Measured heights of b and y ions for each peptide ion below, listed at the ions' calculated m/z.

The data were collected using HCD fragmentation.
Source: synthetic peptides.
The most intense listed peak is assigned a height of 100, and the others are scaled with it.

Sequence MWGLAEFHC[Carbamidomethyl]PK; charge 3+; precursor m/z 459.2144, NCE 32
147.113	100	y_1
244.166	91	y_2
271.131	10	y_4++
318.127	12	b_2
344.665	20	y_5++
404.196	67	y_3
409.187	8	y_6++
444.705	64	y_7++
488.233	6	b_4
501.247	8	y_8++
529.758	41	y_9++
541.255	41	y_4
622.798	17	y_10++
688.312	52	b_6
688.324	52	y_5
817.366	43	y_6
888.403	82	y_7
1058.509	24	y_9

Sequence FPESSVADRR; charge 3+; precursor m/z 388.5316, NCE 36
166.114	81	y_2++
175.119	88	y_1
223.627	2	y_3++
245.128	5	b_2
259.146	8	y_4++
308.680	11	y_5++
331.220	48	y_2
352.196	18	y_6++
395.712	100	y_7++
446.247	4	y_3
460.233	98	y_8++
508.760	28	y_9++
517.284	10	y_4
703.385	2	y_6
790.417	4	y_7
919.459	1	y_8

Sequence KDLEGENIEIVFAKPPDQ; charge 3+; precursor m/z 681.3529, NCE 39
147.076	8	y_1
244.129	3	b_2
262.103	3	y_2
357.213	2	b_3
359.156	13	y_3
393.685	1	b_7++
450.227	1	b_8++
451.243	1	y_8++
456.209	100	y_4
486.256	4	b_4
514.748	1	b_9++
584.304	10	y_5
655.341	8	y_6
672.320	6	b_6
786.363	14	b_7
802.409	7	y_7
899.447	8	b_8
901.478	2	y_8
1014.562	1	y_9
1028.490	13	b_9
1141.573	3	b_10
1240.642	1	b_11

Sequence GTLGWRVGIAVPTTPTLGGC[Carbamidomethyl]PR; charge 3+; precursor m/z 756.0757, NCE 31
159.076	2	b_2
175.119	6	y_1
272.172	5	y_2
329.182	2	b_4
380.692	1	y_7++
429.219	36	y_8++
432.202	1	y_3
479.742	14	y_9++
489.224	6	y_4
506.290	10	b_10++
546.245	38	y_5
555.825	2	b_11++
578.793	34	y_11++
604.351	1	b_12++
628.327	3	y_12++
659.329	19	y_6
671.362	4	b_6
760.377	17	y_7
827.452	5	b_8
857.430	100	y_8
876.483	4	y_17++
940.536	8	b_9
958.477	17	y_9
969.523	2	y_18++
998.028	3	b_20++
998.033	3	y_19++
1011.573	40	b_10
1059.525	15	y_10
1110.642	76	b_11
1156.578	57	y_11
1308.742	2	b_13
1409.790	7	b_14

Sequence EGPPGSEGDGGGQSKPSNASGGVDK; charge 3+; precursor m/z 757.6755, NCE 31
147.113	11	y_1
187.071	16	b_2
262.140	17	y_2
284.124	16	b_3
418.230	6	y_4
438.198	6	b_5
466.228	18	y_10++
475.251	7	y_5
525.230	5	b_6
562.283	11	y_6
633.320	5	y_7
654.273	5	b_7
694.842	5	y_15++
723.353	27	y_16++
780.866	7	y_17++
809.377	28	y_18++
834.395	5	y_9
873.898	16	y_19++
917.414	21	y_20++
931.448	100	y_10
945.925	32	y_21++
994.451	70	y_22++
1042.978	6	y_23++
1146.575	6	y_12
1445.698	6	y_16

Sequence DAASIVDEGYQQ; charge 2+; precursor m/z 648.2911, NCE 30
147.076	98	y_1
187.071	54	b_2
258.108	100	b_3
275.135	44	y_2
345.140	35	b_4
438.198	8	y_3
458.225	19	b_5
495.220	6	y_4
557.293	12	b_6
624.262	6	y_5
672.320	4	b_7
739.289	8	y_6
801.362	3	b_8
838.358	10	y_7
858.384	7	b_9
951.442	2	y_8
1021.447	3	b_10

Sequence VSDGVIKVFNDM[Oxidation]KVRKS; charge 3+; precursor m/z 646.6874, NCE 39
106.050	11	y_1
187.108	45	b_2
234.145	9	y_2
302.135	5	b_3
309.208	4	y_5++
359.156	100	b_4
382.726	12	y_6++
390.246	32	y_3
399.740	2	b_8++
458.225	8	b_5
489.314	42	y_4
497.261	4	y_8++
570.795	10	y_9++
571.309	9	b_6
617.409	31	y_5
620.329	14	y_10++
684.377	25	y_11++
699.404	17	b_7
740.919	17	y_12++
764.445	18	y_6
818.964	4	y_14++
876.477	7	y_15++
879.472	12	y_7
919.993	9	y_16++
993.515	16	y_8
1059.583	13	b_10
1140.583	31	y_9
1239.651	23	y_10
1367.746	10	y_11
1480.830	3	y_12

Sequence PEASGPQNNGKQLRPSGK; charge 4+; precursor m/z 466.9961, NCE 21
147.113	5	y_1
227.103	28	b_2
298.140	9	b_3
400.227	6	y_11+++
442.193	14	b_5
475.264	10	y_13+++
485.793	12	y_9++
494.271	11	y_14+++
523.281	27	y_15+++
542.815	14	y_10++
546.961	100	y_16+++
573.624	8	b_17+++
589.975	22	y_17+++
599.836	32	y_11++
784.419	4	y_15++

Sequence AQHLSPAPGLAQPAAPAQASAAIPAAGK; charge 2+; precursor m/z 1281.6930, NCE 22
275.171	4	y_3
337.162	7	b_3
443.261	100	y_5
450.246	19	b_4
537.278	35	b_5
556.345	9	y_6
627.382	4	y_7
698.420	3	y_8
705.368	27	b_7
785.452	5	y_9
856.489	4	y_10
972.526	9	b_10
1004.024	7	b_22++
1013.558	6	y_23++
1043.563	9	b_11
1057.074	4	y_24++
1060.566	17	b_23++
1113.616	3	y_25++
1144.611	4	b_25++
1152.637	22	y_13
1171.622	29	b_12
1180.130	7	b_26++
1182.145	21	y_26++
1208.640	3	b_27++
1223.674	4	y_14
1294.711	3	y_15
1339.712	4	b_14
1391.764	24	y_16
1410.749	19	b_15
1519.823	5	y_17
1590.860	5	y_18
1777.934	3	b_19
1858.018	9	y_21

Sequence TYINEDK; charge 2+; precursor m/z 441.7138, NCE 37
147.113	90	y_1
262.140	100	y_2
265.118	31	b_2
391.182	40	y_3
391.190	40	y_6++
505.225	98	y_4
618.309	80	y_5
781.373	13	y_6

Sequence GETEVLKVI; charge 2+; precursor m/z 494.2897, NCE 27
132.102	89	y_1
187.071	100	b_2
231.170	57	y_2
286.213	1	y_5++
288.119	33	b_3
350.734	2	y_6++
359.265	68	y_3
379.208	3	b_7++
401.258	41	y_7++
417.162	19	b_4
428.742	7	b_8++
472.349	68	y_4
516.230	34	b_5
571.418	86	y_5
629.314	40	b_6
700.460	44	y_6
757.409	13	b_7
801.508	55	y_7
856.477	70	b_8

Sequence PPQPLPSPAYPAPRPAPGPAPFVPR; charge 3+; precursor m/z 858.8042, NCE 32
175.119	16	y_1
186.124	4	y_3++
195.113	8	b_2
272.172	9	y_2
323.171	43	b_3
420.224	10	b_4
469.266	4	y_9++
533.308	16	b_5
553.311	4	y_11++
763.933	21	y_15++
845.465	9	y_16++
896.481	4	b_18++
929.510	23	y_18++
980.526	4	b_20++
1021.552	96	y_20++
1048.546	5	b_10
1078.094	11	y_21++
1105.615	8	y_11
1126.621	100	y_22++
1190.650	10	y_23++

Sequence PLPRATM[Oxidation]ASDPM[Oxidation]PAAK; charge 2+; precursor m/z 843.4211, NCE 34
147.113	11	y_1
211.144	8	b_2
218.150	25	y_2
289.187	8	y_3
386.240	96	y_4
528.761	12	b_10++
577.287	8	b_11++
630.328	50	y_6
650.805	12	b_12++
1056.514	100	b_10
1300.602	13	b_12